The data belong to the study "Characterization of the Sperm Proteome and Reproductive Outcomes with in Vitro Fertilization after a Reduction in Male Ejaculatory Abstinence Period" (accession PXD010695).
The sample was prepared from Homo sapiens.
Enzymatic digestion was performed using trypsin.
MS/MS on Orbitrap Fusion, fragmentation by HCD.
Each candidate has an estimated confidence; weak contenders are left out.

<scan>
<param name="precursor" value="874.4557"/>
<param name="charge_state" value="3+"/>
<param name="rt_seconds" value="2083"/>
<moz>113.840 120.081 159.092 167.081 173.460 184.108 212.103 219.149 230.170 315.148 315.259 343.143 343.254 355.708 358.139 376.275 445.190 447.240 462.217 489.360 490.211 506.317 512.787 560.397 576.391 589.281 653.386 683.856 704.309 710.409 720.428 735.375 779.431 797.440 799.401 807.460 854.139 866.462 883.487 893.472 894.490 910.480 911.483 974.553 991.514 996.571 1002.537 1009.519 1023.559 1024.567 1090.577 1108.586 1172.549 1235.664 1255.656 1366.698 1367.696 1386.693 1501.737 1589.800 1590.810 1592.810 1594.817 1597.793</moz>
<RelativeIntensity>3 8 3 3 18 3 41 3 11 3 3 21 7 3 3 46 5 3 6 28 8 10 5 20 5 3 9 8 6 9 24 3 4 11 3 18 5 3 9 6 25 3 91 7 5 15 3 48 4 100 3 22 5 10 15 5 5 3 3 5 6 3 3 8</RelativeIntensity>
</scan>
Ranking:
1. [TMT6plex]-IYFGSNIPNMFVDSSC[Carbamidomethyl]ALK[TMT6plex] - 99%
Modified residues: a TMT 6/10/11-plex tag on the N-terminus, carbamidomethylation on C16 and a TMT 6/10/11-plex tag on K19
Theoretical neutral mass: 2620.3435 Da
Share of listed intensity explained: 85%
Bonds covered: 17 of 18
Protein match: Erlin-1 (ERLIN1, O75477)
Residues: 297-315
Residues whose order the peaks leave open: P8-N9
Fragment assignments:
- 120.08: F immonium
- 184.11: int. PN-CO
- 212.10: int. PN
- 230.17: cleaved tag
- 315.26: a1
- 343.14: int. PNM
- 343.25: b1
- 376.28: y1
- 489.36: y2
- 490.21: int. PNMF
- 506.32: b2
- 560.40: y3
- 589.28: int. PNMFV
- 653.39: b3
- 704.31: int. PNMFVD
- 710.41: b4
- 720.43: y4
- 779.43: b5-H2O
- 797.44: b5
- 799.40: y12²⁺
- 807.46: y5
- 883.49: a6
- 893.47: b6-H2O
- 894.49: y6
- 911.48: b6
- 991.51: y7-H2O
- 996.57: a7
- 1009.52: y7
- 1024.57: b7
- 1090.58: y8-H2O
- 1108.59: y8
- 1235.66: b9
- 1255.66: y9
- 1366.70: b10
- 1367.70: b10 13C
- 1386.69: y10
- 1594.82: b12-H2O
- 1597.79: y12